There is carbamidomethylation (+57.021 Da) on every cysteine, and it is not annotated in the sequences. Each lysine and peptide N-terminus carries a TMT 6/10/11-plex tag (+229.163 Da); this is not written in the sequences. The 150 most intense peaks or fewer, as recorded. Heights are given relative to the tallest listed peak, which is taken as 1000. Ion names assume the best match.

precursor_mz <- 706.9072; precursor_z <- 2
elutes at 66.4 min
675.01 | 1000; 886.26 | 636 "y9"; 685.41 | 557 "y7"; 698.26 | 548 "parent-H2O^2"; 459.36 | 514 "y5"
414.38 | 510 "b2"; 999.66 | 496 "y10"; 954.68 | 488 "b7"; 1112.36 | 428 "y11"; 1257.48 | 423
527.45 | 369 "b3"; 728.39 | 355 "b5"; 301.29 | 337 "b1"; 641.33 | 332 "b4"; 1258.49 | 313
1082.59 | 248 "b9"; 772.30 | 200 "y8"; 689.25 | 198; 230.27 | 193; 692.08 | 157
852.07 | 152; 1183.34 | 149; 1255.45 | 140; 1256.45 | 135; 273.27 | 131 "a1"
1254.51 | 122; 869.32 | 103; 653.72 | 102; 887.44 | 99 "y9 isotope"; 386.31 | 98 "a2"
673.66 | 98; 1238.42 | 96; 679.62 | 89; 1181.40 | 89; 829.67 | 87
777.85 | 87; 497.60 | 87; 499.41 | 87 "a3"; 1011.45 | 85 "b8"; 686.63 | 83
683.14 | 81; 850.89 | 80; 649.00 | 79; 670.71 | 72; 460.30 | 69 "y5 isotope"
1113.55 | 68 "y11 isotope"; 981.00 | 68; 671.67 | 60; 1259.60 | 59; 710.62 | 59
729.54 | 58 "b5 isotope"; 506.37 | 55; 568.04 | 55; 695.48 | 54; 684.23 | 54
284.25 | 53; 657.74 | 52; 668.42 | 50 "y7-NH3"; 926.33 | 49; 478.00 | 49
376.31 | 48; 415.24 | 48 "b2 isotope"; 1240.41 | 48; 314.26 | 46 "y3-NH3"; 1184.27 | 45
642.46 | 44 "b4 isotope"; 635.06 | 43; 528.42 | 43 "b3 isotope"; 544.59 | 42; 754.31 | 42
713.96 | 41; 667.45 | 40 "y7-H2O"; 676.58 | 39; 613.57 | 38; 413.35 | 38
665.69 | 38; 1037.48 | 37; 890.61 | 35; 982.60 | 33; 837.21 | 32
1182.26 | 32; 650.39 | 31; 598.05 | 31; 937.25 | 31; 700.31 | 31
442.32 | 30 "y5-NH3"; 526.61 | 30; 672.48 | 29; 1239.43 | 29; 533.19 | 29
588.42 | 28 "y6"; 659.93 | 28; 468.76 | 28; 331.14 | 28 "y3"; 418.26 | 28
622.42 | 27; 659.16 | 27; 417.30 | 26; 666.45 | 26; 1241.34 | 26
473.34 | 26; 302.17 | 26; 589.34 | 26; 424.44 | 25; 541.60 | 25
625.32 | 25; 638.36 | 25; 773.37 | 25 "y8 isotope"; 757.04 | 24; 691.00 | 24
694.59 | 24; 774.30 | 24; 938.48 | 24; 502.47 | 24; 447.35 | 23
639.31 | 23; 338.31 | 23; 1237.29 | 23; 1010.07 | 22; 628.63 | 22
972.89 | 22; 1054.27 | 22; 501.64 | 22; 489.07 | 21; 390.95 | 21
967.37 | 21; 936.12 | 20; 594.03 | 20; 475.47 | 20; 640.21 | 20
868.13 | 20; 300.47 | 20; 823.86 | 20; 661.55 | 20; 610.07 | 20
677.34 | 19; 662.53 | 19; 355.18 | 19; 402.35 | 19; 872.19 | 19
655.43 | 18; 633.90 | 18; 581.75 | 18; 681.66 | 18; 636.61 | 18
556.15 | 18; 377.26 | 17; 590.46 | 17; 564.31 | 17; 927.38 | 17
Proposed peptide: ALINSPEGAVGR [99%]
Modifications: only the fixed ones | Monoisotopic mass: 1411.7986 Da | Precursor mass error: +0.9 ppm | Intensity explained: 50% | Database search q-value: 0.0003 | Source protein: Deoxyribonuclease-2-alpha (DNASE2, O00115) | Residues: 66-77 | Measured neutral mass: 1411.800 Da | Stretches of unproven order: V10-R12

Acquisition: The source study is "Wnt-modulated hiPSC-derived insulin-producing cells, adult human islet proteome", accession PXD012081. organism=Homo sapiens. Sample conditions: run type: fraction series; material: hiPSC-derived pancreatic endocrine cells and adult pancreatic islets (mixed in TMT pool); extract: basic pH reversed-phase peptide fraction. The peptides result from digestion with trypsin. Fragmentation: CID; instrument: Orbitrap Fusion. Fragments were measured at unit resolution, so match them within 0.5 m/z.